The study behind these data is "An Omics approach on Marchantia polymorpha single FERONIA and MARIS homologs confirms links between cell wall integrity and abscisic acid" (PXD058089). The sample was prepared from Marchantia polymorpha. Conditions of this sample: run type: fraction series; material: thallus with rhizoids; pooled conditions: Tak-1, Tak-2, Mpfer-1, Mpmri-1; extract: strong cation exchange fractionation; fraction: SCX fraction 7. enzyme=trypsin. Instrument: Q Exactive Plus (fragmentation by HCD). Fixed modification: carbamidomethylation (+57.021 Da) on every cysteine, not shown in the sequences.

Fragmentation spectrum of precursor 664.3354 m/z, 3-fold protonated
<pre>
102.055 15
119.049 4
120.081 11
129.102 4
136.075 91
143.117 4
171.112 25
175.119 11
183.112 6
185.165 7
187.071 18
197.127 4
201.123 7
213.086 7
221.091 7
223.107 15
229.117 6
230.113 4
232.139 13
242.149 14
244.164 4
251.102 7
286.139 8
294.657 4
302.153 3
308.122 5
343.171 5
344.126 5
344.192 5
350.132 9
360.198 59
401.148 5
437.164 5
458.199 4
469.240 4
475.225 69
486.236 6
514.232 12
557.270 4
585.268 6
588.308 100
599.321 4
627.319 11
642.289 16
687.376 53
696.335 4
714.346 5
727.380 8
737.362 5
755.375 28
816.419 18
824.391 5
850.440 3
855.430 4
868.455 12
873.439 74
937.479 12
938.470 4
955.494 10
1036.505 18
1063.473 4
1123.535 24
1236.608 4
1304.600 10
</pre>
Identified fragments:
| m/z | ion |
|---|---|
| 588.308 | y5 |
| 136.075 | imm. Y |
| 873.439 | y8 |
| 475.225 | y4 |
| 360.198 | y3 |
| 687.376 | y6 |
| 755.375 | b8 |
| 171.112 | b2 |
| 1123.535 | y10 |
| 187.071 | int GE |
| 816.419 | y7 |
| 1036.505 | y9 |
| 642.289 | b7 |
| 223.107 | int SY-CO |
| 102.055 | imm. E |
| 242.149 | b3 |
| 232.139 | y2 |
| 868.455 | b9 |
| 937.479 | b10-H2O |
| 514.232 | int PDMGL |
| 627.319 | int PDMGLL |
| 175.119 | y1 |
| 955.494 | b10 |
| 350.132 | int YGE |
| 727.380 | a8 |
| 286.139 | int GEV |
| 251.102 | int SY |
| 213.086 | int PD |
| 201.123 | int LS |
| 221.091 | int YG |
| 183.112 | int LS-H2O |
| 229.117 | int EV |
| 585.268 | b6 |
| 737.362 | b8-H2O |
| 437.164 | int SYGE |
| 343.171 | y3-NH3 |
| 344.192 | y6(2+) |
| 401.148 | int PDMG |
| 308.122 | int SYG |
| 344.126 | int PDM |
| 294.657 | y5(2+) |
| 458.199 | y4-NH3 |
| 143.117 | a2 |
| 1236.608 | y11 |
| 557.270 | a6 |
| 855.430 | y8-H2O |
| 850.440 | b9-H2O |
| 302.153 | int MGL |
First choice: LGAPDMGLLSYGEVLDQGR
Conf.: confident
Competing matches: none
Modified residues: none
Chemical formula: C86H139N23O29S
Calculated monoisotopic mass: 1989.9830 Da
Error: +0.7 ppm
Observed mass: 1989.984 Da
Order not shown by the fragments: L1-G2, P4-M6